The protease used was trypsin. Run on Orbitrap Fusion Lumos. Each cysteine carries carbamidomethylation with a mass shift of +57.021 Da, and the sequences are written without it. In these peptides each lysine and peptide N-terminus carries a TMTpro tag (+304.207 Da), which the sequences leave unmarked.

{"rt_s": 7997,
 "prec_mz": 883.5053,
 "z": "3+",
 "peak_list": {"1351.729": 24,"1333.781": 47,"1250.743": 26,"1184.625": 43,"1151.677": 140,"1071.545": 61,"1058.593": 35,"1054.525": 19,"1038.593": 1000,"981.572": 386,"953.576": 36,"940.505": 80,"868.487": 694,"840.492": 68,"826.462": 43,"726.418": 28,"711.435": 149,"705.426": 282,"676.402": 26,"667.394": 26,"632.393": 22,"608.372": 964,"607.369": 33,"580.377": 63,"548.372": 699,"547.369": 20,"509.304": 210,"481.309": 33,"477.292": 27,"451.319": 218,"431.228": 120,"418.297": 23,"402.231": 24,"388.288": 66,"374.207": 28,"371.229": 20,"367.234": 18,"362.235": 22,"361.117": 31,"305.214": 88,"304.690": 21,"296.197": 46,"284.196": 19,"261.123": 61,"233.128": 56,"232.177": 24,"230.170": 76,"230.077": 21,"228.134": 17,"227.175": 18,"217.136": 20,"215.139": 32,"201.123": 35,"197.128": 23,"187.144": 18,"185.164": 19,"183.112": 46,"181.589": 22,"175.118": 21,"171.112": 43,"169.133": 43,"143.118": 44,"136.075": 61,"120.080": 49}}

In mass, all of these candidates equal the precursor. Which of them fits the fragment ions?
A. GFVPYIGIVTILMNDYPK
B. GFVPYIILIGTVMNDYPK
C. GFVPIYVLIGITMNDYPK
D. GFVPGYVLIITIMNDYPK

GFVPYIGIVTILMNDYPK, listed as A. The matched b and y ions number 16 for A, 12 for B, 11 for C and 12 for D.

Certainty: very strong, 99%
Identified fragments: 1038.593 [b7], 608.372 [b3], 548.372 [y2], 868.487 [b5], 981.572 [b6], 705.426 [b4], 451.319 [y1], 509.304 [b2], 711.435 [y3], 1151.677 [b8], 431.228 [internal-PYIG], 305.214 [intact tag], 940.505 [y5], 840.492 [a5], 580.377 [a3], 136.075 [Imm-Y], 1071.545 [y6], 261.123 [internal-PY], 233.128 [internal-PY-CO], 120.080 [Imm-F], 1333.781 [b10-H2O], 183.112 [internal-VT-H2O], 143.118 [internal-IG-CO], 826.462 [y4], 171.112 [internal-IG], 169.133 [internal-VP-CO], 1184.625 [y7], 953.576 [a6], 201.123 [internal-VT], 481.309 [a2], 215.139 [internal-TI], 361.117 [internal-MND], 374.207 [internal-PYI], 1250.743 [b9], 197.128 [internal-VP], 362.235 [b1], 230.077 [internal-ND], 371.229 [internal-GIVT], 1054.525 [y6-NH3], 284.196 [internal-IGI], 187.144 [internal-TI-CO], 227.175 [internal-IL]